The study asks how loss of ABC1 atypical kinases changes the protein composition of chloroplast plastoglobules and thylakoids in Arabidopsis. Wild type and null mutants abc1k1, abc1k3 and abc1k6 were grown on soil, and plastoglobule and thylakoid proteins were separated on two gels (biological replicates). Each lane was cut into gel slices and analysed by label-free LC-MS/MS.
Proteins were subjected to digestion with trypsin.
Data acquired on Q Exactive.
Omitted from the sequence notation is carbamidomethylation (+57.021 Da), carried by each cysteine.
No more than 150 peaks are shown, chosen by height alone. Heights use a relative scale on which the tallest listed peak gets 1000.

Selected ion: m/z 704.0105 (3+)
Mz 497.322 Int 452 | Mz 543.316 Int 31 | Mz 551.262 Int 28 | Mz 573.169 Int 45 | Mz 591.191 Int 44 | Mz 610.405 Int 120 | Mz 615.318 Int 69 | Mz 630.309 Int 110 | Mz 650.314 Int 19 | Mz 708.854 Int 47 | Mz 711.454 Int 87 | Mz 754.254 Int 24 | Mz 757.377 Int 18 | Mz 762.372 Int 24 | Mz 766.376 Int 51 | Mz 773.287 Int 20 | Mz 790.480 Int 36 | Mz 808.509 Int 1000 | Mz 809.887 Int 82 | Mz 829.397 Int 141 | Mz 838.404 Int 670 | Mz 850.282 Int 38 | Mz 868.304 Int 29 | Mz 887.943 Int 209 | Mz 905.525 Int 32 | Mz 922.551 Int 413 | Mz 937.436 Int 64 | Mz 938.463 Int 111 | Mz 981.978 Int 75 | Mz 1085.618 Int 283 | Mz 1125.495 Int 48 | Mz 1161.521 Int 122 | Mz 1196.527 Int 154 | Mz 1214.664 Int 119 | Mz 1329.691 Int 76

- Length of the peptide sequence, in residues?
  The peptide is 19 residues long.

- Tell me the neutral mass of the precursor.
  In daltons, 2109.010, from (m/z − 1.00728) × 3.

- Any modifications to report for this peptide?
  No, none to report.

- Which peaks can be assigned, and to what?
  497.322,y4
610.405,y5
711.454,y6
808.509,y7
922.551,y8
1085.618,y9
543.316,y9++
1214.664,y10
1329.691,y11
708.854,y12++
766.376,y13++
809.887,y14++
838.404,y15++
887.943,y16++
938.463,y17++
981.978,y18++
905.525,y8-NH3
757.377,y13-H2O++
829.397,y15-H2O++

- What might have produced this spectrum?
  FSTVGSDSDEYNPTLPKPR
ID confidence: 0.99

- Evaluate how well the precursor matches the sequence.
  Compared with the calculated m/z (704.0078), the error amounts to +3.9 ppm.

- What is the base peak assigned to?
  Identity of m/z 808.509: y7 - the last 7 residues (PTLPKPR), charge 1+.

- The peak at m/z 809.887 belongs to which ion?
  The annotation at m/z 809.887 is y14++, which stands for the last 14 residues (SDSDEYNPTLPKPR), charge 2+.